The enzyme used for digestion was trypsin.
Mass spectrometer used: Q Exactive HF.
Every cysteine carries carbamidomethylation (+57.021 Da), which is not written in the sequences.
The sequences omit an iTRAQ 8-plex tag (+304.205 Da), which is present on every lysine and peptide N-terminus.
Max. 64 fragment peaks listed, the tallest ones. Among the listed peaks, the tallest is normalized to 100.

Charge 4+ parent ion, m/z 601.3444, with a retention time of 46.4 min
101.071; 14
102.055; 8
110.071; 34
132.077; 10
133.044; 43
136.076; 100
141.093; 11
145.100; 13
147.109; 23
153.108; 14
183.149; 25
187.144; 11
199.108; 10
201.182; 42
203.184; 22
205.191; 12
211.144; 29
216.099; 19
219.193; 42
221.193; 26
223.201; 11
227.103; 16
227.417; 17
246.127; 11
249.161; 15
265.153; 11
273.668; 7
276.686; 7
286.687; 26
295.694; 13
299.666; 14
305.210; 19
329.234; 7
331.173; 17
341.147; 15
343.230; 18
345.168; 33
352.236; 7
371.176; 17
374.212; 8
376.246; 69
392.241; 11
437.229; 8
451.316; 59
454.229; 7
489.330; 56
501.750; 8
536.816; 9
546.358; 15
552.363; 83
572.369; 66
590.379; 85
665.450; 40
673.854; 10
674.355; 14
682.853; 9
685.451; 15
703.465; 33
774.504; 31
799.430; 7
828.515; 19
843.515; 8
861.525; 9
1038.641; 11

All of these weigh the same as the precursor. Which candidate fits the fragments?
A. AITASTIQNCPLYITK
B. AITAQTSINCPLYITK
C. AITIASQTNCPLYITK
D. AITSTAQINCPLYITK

Best fit: C

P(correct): 0.99
Interpreted peaks: y1 (451.316); y2 (552.363); y2 2+ (276.686); y3 (665.450); y4 (828.515); y6 (1038.641); b1 (376.246); b2 (489.330); b3 (590.379); b4 (703.465); b5 (774.504); b6 (861.525); b3-H2O (572.369); b4-H2O (685.451); b6-H2O (843.515); internal PL-CO (183.149); internal PL (211.144); internal SQ (216.099); internal CPL (371.176); Q immonium (101.071); C(cam) immonium (133.044); Y immonium (136.076); whole tag (305.210)